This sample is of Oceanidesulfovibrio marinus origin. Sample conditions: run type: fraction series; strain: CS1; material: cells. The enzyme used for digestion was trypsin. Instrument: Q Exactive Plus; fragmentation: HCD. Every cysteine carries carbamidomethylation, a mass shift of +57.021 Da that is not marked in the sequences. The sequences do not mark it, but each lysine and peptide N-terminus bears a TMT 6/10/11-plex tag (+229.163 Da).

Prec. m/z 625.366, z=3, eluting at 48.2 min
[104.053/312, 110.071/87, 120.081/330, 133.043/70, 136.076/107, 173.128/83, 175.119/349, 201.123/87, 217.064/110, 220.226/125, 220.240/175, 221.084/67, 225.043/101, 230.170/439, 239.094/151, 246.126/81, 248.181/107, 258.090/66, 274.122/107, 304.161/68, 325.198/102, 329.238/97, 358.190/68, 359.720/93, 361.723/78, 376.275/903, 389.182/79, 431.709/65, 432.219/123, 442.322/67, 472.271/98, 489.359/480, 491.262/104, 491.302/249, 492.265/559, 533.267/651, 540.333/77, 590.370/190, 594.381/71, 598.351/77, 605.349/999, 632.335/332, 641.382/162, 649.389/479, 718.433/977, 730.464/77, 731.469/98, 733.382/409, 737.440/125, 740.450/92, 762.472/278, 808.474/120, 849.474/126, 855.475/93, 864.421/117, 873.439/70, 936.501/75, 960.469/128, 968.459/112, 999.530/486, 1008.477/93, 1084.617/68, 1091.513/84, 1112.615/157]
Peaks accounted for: y1 +K (376.275); y2 +L (489.359); y3 +C (649.389); y3 2+ (325.198); y4 +L (762.472); b3 +PNV (540.333); b4 +T (641.382); b5 +V (740.450); b6 +D (855.475); b8 +SG (999.530); b9 +I (1112.615); a9 (1084.617); imm. C(cam) (133.043); cleaved tag (230.170)
Assignment: PNVTVDSGILCLK (prob. 99%)
Chemical formula: C77[13C]8H146N18[15N]2O24S
Theoretical neutral mass: 1873.0749 Da
Explained intensity: 30%
Cleavages seen: 9 of 12
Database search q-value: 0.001
Residues whose order the peaks leave open: P1-V3, S7-G8